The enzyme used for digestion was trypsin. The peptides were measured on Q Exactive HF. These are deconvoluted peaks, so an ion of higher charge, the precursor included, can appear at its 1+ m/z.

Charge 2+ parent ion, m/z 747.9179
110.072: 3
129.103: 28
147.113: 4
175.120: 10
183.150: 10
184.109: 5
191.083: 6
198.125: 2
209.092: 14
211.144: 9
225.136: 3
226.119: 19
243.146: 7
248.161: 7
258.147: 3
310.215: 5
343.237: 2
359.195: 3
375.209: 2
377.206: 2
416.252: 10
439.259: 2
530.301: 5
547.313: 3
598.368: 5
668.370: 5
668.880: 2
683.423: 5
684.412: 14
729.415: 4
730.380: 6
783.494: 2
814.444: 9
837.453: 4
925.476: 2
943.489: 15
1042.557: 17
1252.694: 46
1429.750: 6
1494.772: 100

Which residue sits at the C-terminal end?
Lysine, symbol K.

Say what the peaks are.
147.113 is y1; 248.161 is y2; 416.252 is y4; 530.301 is y5; 814.444 is y9; 943.489 is y10; 1042.557 is y11; 1252.694 is y13; 243.146 is b2; 129.103 is y1-H2O; 925.476 is y10-H2O; 225.136 is b2-H2O; 226.119 is b2-NH3; 310.215 is internal PIV; 439.259 is internal PIVE

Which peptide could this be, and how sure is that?
NKPIVEGGAVNPATK, 99%